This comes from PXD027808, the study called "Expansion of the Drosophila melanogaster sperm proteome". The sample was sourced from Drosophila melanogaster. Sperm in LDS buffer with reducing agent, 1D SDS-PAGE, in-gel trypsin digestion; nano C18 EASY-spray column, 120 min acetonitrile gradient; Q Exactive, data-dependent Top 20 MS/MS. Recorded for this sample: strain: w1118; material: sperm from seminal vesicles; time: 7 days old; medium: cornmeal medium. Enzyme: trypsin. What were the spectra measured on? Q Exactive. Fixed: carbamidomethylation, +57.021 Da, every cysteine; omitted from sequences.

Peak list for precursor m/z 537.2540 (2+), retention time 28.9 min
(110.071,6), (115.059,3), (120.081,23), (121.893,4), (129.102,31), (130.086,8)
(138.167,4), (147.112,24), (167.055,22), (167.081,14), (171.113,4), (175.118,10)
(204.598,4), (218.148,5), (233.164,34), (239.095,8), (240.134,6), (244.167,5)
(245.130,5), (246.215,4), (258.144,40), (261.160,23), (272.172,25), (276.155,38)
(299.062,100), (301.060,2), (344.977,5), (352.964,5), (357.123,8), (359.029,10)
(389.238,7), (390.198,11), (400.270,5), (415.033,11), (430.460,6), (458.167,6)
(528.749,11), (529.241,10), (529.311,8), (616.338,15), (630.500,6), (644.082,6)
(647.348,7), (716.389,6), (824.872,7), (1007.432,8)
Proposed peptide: (-17.03)-QMNTSEKPR
Estimated probability: 90%
Not ruled out: nothing close
Theoretical neutral mass: 1072.4971 Da; Precursor mass error: -3.4 ppm; Bond coverage: 6 of 8; Precursor neutral mass: 1072.493 Da
Assignments:
y1: 175.118
y2: 272.172
b3: 357.123
y3: 400.270
b4: 458.167
p-NH3 2+: 528.749
y4: 529.311
y5: 616.338